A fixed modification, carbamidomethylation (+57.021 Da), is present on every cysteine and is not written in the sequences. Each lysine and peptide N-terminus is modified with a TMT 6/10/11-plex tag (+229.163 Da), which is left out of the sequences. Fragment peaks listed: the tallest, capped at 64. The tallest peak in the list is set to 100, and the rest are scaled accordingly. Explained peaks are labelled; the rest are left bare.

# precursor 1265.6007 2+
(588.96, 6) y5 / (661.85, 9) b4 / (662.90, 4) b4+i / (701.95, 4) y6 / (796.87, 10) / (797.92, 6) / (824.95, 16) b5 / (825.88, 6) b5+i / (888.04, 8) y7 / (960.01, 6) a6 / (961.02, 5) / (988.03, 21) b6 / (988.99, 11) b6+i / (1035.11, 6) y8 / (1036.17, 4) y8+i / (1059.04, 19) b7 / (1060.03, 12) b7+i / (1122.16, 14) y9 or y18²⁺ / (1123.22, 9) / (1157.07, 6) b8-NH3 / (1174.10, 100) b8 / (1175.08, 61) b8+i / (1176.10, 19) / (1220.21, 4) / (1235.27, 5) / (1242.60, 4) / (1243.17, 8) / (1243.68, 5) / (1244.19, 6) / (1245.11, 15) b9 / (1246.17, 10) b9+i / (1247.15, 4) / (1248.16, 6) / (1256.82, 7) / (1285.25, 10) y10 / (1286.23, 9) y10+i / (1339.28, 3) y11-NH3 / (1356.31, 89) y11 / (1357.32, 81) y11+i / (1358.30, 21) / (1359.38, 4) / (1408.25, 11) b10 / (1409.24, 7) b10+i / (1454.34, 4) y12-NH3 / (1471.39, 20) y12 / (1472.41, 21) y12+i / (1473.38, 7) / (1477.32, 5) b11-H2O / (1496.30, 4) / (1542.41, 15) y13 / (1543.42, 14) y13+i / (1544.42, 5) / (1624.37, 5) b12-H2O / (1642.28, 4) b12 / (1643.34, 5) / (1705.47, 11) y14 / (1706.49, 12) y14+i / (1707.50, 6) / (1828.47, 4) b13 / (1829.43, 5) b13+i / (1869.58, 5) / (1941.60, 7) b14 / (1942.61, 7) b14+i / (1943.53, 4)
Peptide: GTCNYYAN[Deamidated]AYSFWLATIER 99%
Share of listed intensity explained: 81%; Bond coverage: 11 of 18; Source protein: Collagen alpha-1(IV) chain (COL4A1, P02462); Protein positions: 1620-1638; Protein's organism: Homo sapiens; Neutral mass: 2529.187 Da; Residues whose order the peaks leave open: G1-N4, A15-R19

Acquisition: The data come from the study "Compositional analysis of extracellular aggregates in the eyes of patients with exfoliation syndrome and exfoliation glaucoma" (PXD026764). Sample source (organism): Homo sapiens. Recorded for this sample: material: lens capsule; fraction: 29% acetonitrile elution step. Digestion: trypsin. Peptides were fragmented with CID and the spectra were recorded on Orbitrap Fusion. Low-resolution MS/MS; allow 0.5 m/z on fragment masses.